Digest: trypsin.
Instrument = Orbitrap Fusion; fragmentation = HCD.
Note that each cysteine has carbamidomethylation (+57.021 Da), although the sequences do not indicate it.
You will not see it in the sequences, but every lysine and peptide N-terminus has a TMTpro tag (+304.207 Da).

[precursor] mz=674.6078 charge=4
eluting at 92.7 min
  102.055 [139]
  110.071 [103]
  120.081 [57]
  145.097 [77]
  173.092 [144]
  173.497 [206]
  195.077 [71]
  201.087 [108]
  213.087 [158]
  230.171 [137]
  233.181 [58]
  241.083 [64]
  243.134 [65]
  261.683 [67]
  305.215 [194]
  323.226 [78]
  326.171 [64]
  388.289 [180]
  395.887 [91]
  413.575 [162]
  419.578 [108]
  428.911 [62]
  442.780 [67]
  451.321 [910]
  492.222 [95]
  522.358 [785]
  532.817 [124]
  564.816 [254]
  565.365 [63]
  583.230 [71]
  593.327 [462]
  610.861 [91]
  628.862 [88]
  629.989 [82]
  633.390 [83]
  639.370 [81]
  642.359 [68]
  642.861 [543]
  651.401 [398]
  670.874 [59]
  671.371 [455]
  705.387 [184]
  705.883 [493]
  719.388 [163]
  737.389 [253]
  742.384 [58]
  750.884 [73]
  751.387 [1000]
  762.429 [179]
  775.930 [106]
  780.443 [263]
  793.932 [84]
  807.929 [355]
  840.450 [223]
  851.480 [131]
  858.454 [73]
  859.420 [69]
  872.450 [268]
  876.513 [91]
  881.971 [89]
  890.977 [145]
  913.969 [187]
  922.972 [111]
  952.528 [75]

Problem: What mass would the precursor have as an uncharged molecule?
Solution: Applying (m/z − 1.00728) × 4 yields 2694.402 Da.

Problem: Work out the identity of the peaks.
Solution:
ion	m/z
y1	451.32
y2	522.36
y2++	261.68
y3	651.40
y4	780.44
y5	851.48
y6	952.53
b2++	442.78
b4++	564.82
b5++	593.33
b6++	642.86
b7++	671.37
b8++	751.39
b9++	807.93
b10++	872.45
b11++	922.97
y3-H2O	633.39
y4-H2O	762.43
b8-H2O++	742.38
b11-H2O++	913.97
internal-TA-CO	145.10
internal-TA	173.09
internal-AE	201.09
internal-LE	243.13
imm E	102.06
whole tag	305.22

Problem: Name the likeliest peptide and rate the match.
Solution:
#1 KM(+15.99)EDGVGCLETAEEAK: confident

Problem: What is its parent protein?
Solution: Myosin-9 (Myh9, Q8VDD5), residues 1372 to 1387.

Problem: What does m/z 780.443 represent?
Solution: m/z 780.443 represents y4, namely the last 4 residues (EEAK), charge 1+.

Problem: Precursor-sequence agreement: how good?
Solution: The computed m/z is 674.6079; the error is therefore -0.2 ppm.